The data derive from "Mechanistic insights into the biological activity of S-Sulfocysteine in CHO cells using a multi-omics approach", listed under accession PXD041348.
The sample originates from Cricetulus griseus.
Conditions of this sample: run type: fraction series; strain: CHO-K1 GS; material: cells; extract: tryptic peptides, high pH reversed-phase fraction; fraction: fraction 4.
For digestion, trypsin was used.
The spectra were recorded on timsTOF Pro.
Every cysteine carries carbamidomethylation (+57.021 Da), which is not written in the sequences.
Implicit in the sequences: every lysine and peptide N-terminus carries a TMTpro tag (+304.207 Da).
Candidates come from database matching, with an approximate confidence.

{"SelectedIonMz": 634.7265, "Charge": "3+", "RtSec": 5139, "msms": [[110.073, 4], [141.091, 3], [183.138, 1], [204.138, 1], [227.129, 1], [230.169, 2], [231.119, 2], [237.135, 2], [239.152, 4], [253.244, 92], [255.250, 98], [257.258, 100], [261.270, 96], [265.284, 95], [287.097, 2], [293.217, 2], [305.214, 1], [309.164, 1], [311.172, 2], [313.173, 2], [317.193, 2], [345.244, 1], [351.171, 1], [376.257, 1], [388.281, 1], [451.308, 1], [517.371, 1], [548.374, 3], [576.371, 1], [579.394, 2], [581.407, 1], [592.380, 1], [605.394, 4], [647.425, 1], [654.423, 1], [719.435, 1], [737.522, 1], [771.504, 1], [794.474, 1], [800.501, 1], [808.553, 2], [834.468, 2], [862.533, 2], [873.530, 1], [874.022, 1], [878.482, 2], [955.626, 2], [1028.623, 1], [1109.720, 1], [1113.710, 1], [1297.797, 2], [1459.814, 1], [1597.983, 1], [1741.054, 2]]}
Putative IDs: {"KAFLDNGPK": "fairly confident"}
Modifications: only the fixed ones
Calculated mass: 1901.1556 Da
Mass error: +1.1 ppm
Intensity explained: 3%
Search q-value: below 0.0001
Precursor neutral mass: 1901.158 Da
Peak identities: 548.374 y2 | 605.394 y3 | 719.435 y4 | 834.468 y5 | 737.522 b1 | 808.553 b2 | 955.626 b3 | 592.380 b5++ | 1297.797 b6 | 305.214 whole tag